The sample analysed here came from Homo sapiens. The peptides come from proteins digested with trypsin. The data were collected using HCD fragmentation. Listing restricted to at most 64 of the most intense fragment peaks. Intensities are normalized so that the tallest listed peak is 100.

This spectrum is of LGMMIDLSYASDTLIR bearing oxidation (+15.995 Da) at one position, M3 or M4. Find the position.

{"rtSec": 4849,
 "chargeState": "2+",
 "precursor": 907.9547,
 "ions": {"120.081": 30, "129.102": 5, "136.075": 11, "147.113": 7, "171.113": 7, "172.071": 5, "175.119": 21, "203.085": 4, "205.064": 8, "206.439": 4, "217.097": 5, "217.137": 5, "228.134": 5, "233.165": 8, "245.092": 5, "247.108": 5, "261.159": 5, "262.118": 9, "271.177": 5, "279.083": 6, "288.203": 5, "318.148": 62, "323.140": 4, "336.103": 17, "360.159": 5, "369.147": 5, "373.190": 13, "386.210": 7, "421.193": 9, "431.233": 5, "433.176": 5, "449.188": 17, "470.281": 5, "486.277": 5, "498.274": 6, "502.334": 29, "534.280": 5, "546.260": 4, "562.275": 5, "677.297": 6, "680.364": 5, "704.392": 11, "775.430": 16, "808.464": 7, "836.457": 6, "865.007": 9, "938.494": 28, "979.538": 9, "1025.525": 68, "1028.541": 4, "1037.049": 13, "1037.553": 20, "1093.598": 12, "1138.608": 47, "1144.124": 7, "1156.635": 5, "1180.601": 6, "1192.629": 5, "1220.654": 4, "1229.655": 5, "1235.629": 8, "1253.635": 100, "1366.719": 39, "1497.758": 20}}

The site is M3: LGM(+15.99)MIDLSYASDTLIR. Putting the modification on M3 matches b3 at 318.148 and y13 at 1497.758; putting it on M4 does not.

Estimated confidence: very strong
Fragment matches:
imm(Y): 136.075
b2: 171.113
y1: 175.119
GM(+15.99) internal: 205.064
y2-NH3: 271.177
M(+15.99)M internal: 279.083
y2: 288.203
b3: 318.148
GM(+15.99)M internal: 336.103
MID internal: 360.159
a4: 421.193
b4: 449.188
b5-CH4SO: 498.274
y4: 502.334
a5: 534.280
b5: 562.275
b6: 677.297
y6: 704.392
y7: 775.430
y8: 938.494
y9: 1025.525
y10: 1138.608
y11-H2O: 1235.629
y11: 1253.635
y12: 1366.719
y13: 1497.758